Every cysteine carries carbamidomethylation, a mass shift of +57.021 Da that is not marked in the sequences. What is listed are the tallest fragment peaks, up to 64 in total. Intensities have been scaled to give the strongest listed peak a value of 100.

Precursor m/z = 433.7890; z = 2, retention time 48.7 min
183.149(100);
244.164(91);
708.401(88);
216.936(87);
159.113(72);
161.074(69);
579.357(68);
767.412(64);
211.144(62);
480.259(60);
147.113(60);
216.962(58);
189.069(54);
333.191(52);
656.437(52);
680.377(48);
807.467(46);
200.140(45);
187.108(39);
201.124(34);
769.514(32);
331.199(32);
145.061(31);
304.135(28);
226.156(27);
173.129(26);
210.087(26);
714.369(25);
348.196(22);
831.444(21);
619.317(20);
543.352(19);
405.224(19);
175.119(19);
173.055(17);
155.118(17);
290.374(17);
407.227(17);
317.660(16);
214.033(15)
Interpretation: PLILVSPK
Posterior probability: 0.85
Lower-ranked matches: PLVLSLPK 0.10
The evidence is split between these peptides.
PTMs: none
Formula: C42H75N9O10
Calculated monoisotopic mass: 865.5637 Da
Precursor error: -0.3 ppm
Cleavages seen: 6 of 7
Protein: 2-oxoadipate dehydrogenase complex component E1 (DHTKD1, A0A3Q1M6S6)
Protein's organism: Bos taurus
Precursor neutral mass: 865.563 Da
Fragment annotation, assuming the first:
183.149(100) a2;
244.164(91) y2;
708.401(88) ?;
216.936(87) ?;
159.113(72) ?;
161.074(69) ?;
579.357(68) ?;
767.412(64) ?;
211.144(62) b2;
480.259(60) ?;
147.113(60) y1;
216.962(58) ?;
189.069(54) ?;
333.191(52) ?;
656.437(52) y6;
680.377(48) ?;
807.467(46) ?;
200.140(45) ?;
187.108(39) ?;
201.124(34) ?;
769.514(32) y7;
331.199(32) y3;
145.061(31) ?;
304.135(28) ?;
226.156(27) y2-H2O;
173.129(26) ?;
210.087(26) ?;
714.369(25) ?;
348.196(22) ?;
831.444(21) ?;
619.317(20) ?;
543.352(19) y5;
405.224(19) ?;
175.119(19) ?;
173.055(17) ?;
155.118(17) ?;
290.374(17) ?;
407.227(17) ?;
317.660(16) ?;
214.033(15) ?

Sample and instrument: The sample is from Bos taurus. Peptides were generated by digestion with trypsin. Acquired on Q Exactive HF with HCD.